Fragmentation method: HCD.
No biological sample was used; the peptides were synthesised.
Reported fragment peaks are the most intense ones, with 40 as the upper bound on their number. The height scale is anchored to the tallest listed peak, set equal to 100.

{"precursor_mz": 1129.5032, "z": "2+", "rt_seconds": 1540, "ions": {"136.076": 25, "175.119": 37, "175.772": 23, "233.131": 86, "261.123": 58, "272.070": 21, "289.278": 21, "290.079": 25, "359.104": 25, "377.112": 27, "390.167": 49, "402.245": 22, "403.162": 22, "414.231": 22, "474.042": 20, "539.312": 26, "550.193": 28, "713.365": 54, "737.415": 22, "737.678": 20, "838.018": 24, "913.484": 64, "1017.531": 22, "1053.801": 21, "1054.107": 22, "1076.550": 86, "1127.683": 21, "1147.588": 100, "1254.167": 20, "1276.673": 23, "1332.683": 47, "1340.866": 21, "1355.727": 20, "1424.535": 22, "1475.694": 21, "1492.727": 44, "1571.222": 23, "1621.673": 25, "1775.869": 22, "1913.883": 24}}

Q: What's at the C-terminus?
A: R (arginine).

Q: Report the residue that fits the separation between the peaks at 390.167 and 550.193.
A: The two peaks differ by 160.026; this matches cysteine (C) with carbamidomethylation, residue mass 160.031.

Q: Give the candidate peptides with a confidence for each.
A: PYEC(cam)SEC(cam)GKAYSLSSHLNR - 99%

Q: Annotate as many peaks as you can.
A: 136.076 is Y immonium | 175.119 is y1+ | 233.131 is a2+ | 261.123 is b2+ | 272.070 is int EC(cam)-H2O | 290.079 is int EC(cam) | 377.112 is int EC(cam)S | 390.167 is b3+ | 402.245 is y3+ | 539.312 is y4+ | 550.193 is b4+ | 713.365 is y6+ | 913.484 is y8+ | 1076.550 is y9+ | 1147.588 is y10+ | 1332.683 is y12+ | 1475.694 is y13-NH3+ | 1492.727 is y13+

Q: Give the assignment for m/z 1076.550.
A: The peak at m/z 1076.550 is y9+: the last 9 residues (YSLSSHLNR), charge 1+.

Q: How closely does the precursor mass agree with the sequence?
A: Calculated m/z 1129.5019 implies an error of +1.2 ppm.

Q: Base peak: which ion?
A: m/z 1147.588 is due to y10+, that is, the last 10 residues (AYSLSSHLNR), charge 1+.